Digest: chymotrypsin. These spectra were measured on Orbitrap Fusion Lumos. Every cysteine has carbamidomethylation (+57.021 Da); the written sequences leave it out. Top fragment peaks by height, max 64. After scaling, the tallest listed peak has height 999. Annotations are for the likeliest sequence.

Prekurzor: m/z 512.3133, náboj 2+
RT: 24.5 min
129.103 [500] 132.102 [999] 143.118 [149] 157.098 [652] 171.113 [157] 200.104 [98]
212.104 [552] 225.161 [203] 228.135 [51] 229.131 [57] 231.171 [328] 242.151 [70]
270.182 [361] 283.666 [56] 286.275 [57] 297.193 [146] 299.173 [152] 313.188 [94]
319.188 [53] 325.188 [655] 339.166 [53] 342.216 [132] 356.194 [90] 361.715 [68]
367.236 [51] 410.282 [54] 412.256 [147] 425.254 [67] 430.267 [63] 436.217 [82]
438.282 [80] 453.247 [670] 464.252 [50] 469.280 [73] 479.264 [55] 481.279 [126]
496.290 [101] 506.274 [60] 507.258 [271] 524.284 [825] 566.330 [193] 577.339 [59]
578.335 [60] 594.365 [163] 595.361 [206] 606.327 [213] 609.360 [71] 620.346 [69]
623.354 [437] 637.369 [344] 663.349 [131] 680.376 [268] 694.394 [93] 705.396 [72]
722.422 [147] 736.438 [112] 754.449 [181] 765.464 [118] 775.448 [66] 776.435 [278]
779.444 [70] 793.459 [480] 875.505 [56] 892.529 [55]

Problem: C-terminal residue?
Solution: The residue is leucine or isoleucine (L/I).

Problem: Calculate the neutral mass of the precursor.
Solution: With 1.00728 as the proton mass, (m/z − 1.00728) × 2 = 1022.612 Da.

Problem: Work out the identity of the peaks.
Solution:
132.102	y1+
524.284	int. PNIQA
453.247	int. PNIQ
325.188	int. LPN
157.098	b2+
129.103	a2+
793.459	b8+
623.354	int. PNIQAV
270.182	b3+
231.171	y2+
776.435	b8-NH3+
754.449	y7+
594.365	b6+
299.173	int. QAV
722.422	b7+
412.256	y4-H2O+
481.279	b5+
765.464	a8+
313.188	int. IQA
356.194	int. NIQ
705.396	b7-NH3+
775.448	b8-H2O+
430.267	y4+
577.339	b6-NH3+
875.505	b9-NH3+
892.529	b9+
367.236	b4+
464.252	b5-NH3+

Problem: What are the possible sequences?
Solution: GVLPNIQAVL
Assignment confidence: near certain, 99%

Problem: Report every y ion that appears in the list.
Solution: y1, y2, y4 and y7.